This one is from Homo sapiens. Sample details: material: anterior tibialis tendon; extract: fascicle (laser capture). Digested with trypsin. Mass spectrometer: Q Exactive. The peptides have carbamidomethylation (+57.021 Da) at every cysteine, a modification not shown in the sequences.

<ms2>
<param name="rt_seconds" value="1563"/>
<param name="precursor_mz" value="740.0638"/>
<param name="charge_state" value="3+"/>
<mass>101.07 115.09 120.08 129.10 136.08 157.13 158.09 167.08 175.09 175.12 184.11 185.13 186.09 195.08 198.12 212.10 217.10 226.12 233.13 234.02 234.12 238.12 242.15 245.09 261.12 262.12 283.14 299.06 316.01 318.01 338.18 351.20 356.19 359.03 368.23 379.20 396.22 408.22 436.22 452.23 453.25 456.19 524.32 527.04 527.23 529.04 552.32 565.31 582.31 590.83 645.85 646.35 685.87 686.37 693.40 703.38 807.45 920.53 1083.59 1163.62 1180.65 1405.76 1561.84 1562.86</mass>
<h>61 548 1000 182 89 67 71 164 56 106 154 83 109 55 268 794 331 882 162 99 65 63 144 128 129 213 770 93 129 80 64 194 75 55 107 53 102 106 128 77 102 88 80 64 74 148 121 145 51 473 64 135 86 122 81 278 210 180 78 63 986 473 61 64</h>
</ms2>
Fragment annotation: 175.12 is y1, 338.18 is y2, 452.23 is y3, 565.31 is y4, 693.40 is y5, 807.45 is y6, 920.53 is y7, 1083.59 is y8, 1180.65 is y9, 590.83 is y9 2+, 1405.76 is y11, 703.38 is y11 2+, 1561.84 is y13, 262.12 is b2, 158.09 is y1-NH3, 1163.62 is y9-NH3, 582.31 is y9-NH3 2+, 646.35 is y10-NH3 2+, 245.09 is b2-NH3, 456.19 is b4-NH3, 527.23 is b5-NH3, 234.12 is a2, 157.13 is int. AI-CO, 184.11 is int. NP-CO, 185.13 is int. AI, 186.09 is int. NA, 198.12 is int. PQ-CO, 212.10 is int. NP, 226.12 is int. PQ, 233.13 is int. PY-CO, 242.15 is int. AIG, 261.12 is int. PY, 283.14 is int. PNA, 356.19 is int. NAIG, 396.22 is int. PNAI, 453.25 is int. PNAIG, 552.32 is int. PNAIGV, 101.07 is Imm-Q, 120.08 is Imm-F, 136.08 is Imm-Y
Top candidate: FNPNAIGVPQPYLNKLNYR
Confidence in the match: 99%
Theoretical neutral mass: 2217.1695 Da; Share of listed intensity explained: 75%; Bonds covered: 12 of 18; Source protein: Cartilage intermediate layer protein 1 (CILP, O75339); Location: 842-860; Taxon: Homo sapiens; Residues the ladder does not order: F1-N2, P3-I6, G7-V8, P9-Q10